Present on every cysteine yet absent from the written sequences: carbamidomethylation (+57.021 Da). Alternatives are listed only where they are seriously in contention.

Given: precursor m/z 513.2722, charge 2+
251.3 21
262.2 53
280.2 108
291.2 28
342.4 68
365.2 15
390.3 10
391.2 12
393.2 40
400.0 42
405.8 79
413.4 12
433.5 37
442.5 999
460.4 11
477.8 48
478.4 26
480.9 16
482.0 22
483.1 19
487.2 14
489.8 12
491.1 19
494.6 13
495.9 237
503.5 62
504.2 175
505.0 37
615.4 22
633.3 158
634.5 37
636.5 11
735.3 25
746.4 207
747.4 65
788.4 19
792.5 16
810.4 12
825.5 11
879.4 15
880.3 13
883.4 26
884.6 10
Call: AAHLENVGSK
How sure: high, 99%
PTMs: none
Molecular formula: C43H72N14O15
Matched intensity: 64%
Cleavages seen: 6 of 9
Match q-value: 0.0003
Neutral mass: 1024.530 Da
Ions assigned:
251.3 21 ?
262.2 53 b3-18
280.2 108 b3
291.2 28 y3
342.4 68 ?
365.2 15 ?
390.3 10 y4
391.2 12 ?
393.2 40 b4
400.0 42 ?
405.8 79 ?
413.4 12 ?
433.5 37 ?
442.5 999 y8^2+
460.4 11 ?
477.8 48 y9^2+
478.4 26 ?
480.9 16 ?
482.0 22 ?
483.1 19 ?
487.2 14 ?
489.8 12 ?
491.1 19 ?
494.6 13 ?
495.9 237 ?
503.5 62 ?
504.2 175 ?
505.0 37 ?
615.4 22 y6-18
633.3 158 y6
634.5 37 y6 isotope
636.5 11 ?
735.3 25 b7
746.4 207 y7
747.4 65 y7 isotope
788.4 19 ?
792.5 16 ?
810.4 12 ?
825.5 11 ?
879.4 15 ?
880.3 13 ?
883.4 26 y8
884.6 10 y8 isotope

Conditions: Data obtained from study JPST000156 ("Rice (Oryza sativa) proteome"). Sample: Oryza sativa. Sample details: material: undifferentiated cultured cells; extract: tryptic digest. Protein digestion was performed with trypsin. Source instrument: LTQ Orbitrap. Fragment m/z values are accurate only to about 0.5.